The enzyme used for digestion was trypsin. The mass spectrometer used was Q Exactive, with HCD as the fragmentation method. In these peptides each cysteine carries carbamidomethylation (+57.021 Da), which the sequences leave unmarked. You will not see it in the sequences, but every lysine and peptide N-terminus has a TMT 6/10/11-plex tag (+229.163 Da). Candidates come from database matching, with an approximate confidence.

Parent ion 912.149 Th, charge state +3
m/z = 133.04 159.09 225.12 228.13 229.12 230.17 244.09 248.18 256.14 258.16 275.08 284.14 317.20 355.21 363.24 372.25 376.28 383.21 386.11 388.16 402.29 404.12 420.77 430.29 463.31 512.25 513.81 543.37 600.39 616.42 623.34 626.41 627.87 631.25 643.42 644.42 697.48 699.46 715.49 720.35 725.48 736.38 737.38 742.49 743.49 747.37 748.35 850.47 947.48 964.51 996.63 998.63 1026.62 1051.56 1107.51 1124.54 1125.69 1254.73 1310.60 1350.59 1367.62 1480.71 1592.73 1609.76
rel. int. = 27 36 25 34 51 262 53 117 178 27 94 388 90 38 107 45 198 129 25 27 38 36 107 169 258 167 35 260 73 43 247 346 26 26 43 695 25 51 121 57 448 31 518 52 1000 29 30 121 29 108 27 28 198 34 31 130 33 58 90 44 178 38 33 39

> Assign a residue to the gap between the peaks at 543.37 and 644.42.
Difference 101.05, in line with threonine (T) (residue mass 101.05).

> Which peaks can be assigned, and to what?
376.28 y1 +K; 463.31 y2 +S; 623.34 y3 +C; 737.38 y4 +N; 850.47 y5 +I; 964.51 y6 +N; 1124.54 y7 +C; 1310.60 y9 +GE; 1367.62 y10 +G; 1480.71 y11 +L; 1609.76 y12 +E; 317.20 b1 +S; 430.29 b2 +I; 543.37 b3 +L; 644.42 b4 +T; 743.49 b5 +V; 1026.62 b7 +PW; 1125.69 b8 +V; 1254.73 b9 +E; 720.35 y4-NH3; 947.48 y6-NH3; 1107.51 y7-NH3; 1350.59 y10-NH3; 1592.73 y12-NH3; 626.41 b4-H2O; 725.48 b5-H2O; 402.29 a2; 616.42 a4; 715.49 a5; 998.63 a7; 228.13 NI internal; 229.12 VE internal; 244.09 GGE internal; 256.14 PW-CO internal; 275.08 CN internal; 284.14 PW internal; 383.21 VPW internal; 386.11 ECN-H2O internal; 388.16 CNI internal; 404.12 ECN internal; 512.25 PWVE internal; 133.04 immonium C(cam); 159.09 immonium W; 230.17 tag ion

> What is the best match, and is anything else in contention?
SILTVPWVELGGECNINCSK (99%)

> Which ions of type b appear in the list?
b1, b2, b3, b4, b5, b7, b8 and b9.

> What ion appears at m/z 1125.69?
m/z 1125.69, ion b8, the first 8 residues (SILTVPWV), charge 1+.

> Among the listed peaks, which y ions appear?
y1, y2, y3, y4, y5, y6, y7, y9, y10, y11 and y12.